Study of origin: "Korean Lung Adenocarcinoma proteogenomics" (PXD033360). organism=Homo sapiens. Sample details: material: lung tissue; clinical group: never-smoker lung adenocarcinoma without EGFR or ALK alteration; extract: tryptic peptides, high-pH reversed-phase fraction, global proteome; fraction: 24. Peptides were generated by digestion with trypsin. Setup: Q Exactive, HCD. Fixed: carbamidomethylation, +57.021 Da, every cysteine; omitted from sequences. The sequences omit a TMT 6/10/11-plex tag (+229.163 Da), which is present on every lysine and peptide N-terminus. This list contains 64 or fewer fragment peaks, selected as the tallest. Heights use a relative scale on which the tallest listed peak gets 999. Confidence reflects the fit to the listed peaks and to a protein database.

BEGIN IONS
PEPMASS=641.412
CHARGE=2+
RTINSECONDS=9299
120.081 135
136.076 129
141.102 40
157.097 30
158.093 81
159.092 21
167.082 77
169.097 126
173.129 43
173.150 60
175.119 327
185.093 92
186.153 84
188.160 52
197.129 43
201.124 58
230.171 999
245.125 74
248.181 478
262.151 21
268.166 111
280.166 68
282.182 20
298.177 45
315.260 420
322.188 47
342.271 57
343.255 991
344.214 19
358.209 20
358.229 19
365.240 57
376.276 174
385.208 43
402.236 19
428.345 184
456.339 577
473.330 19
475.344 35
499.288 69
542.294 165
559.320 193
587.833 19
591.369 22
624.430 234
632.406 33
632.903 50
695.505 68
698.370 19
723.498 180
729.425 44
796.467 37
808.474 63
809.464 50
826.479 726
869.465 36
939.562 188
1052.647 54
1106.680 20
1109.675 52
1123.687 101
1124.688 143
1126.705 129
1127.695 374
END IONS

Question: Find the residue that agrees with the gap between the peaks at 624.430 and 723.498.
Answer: Between the peaks lies a gap of 99.068, matching valine (V), for which the residue mass is 99.068.

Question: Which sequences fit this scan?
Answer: LIPAVPSISR - 0.90

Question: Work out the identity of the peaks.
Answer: intact tag at 230.171 | b1 at 343.255 | y8 at 826.479 | b2 at 456.339 | a1 at 315.260 | y1 at 175.119 | b4 at 624.430 | y5 at 559.320 | y9 at 939.562 | a2 at 428.345 | b5 at 723.498 | y5-NH3 at 542.294 | PA internal at 169.097 | PAV internal at 268.166 | PS internal at 185.093 | y1-NH3 at 158.093 | PS-H2O internal at 167.082 | y2-NH3 at 245.125 | y5^2+ at 280.166 | a5 at 695.505 | y8-H2O at 808.474 | SI internal at 201.124 | prec-H2O^2+ iso1 at 632.903 | PSI internal at 298.177 | y7 at 729.425 | PSIS internal at 385.208 | SI-CO internal at 173.129 | VP internal at 197.129 | PA-CO internal at 141.102 | prec-H2O^2+ at 632.406 | PS-CO internal at 157.097 | y2 at 262.151 | IPA internal at 282.182 | y3-NH3 at 358.209

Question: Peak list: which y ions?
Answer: y1, y2, y5, y7, y8 and y9.

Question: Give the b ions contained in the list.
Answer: b1, b2, b4 and b5.